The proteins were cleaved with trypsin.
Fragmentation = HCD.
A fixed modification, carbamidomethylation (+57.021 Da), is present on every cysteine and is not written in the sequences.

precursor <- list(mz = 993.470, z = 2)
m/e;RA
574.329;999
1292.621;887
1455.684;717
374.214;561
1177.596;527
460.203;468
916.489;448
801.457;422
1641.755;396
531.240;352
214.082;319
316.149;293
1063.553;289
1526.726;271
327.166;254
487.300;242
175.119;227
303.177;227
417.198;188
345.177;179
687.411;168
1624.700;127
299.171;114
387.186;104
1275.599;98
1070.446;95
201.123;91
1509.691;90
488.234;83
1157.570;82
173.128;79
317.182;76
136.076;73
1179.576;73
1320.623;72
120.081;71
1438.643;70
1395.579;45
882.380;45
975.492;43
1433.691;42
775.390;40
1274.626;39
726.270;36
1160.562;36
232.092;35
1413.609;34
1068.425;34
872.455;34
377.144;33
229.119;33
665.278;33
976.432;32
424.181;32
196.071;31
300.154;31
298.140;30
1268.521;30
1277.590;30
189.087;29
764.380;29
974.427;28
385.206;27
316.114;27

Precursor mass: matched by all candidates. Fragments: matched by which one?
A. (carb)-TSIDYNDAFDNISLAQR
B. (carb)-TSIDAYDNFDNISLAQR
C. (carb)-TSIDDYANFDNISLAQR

Result: B, (carb)-TSIDAYDNFDNISLAQR. Matched b and y ions by option: 15 for A, 19 for B and 16 for C.

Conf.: 99%
Labelled peaks: y1 = 175.119, y2 = 303.177, y3 = 374.214, y4 = 487.300, y5 = 574.329, y6 = 687.411, y7 = 801.457, y8 = 916.489, y9 = 1063.553, y10 = 1177.596, y11 = 1292.621, y12 = 1455.684, y13 = 1526.726, y14 = 1641.755, b2 = 232.092, b3 = 345.177, b4 = 460.203, b5 = 531.240, b9 = 1070.446, y10-17 = 1160.562, y11-17 = 1275.599, y13-17 = 1509.691, b2-18 = 214.082, b3-18 = 327.166, b12-17 = 1395.579, a3 = 317.182, internal SI-28 = 173.128, internal SI = 201.123, internal ID = 229.119, internal SID-18 = 298.140, internal IDA = 300.154, internal SID = 316.149, internal DNF = 377.144, internal SIDA = 387.186, immonium F = 120.081, immonium Y = 136.076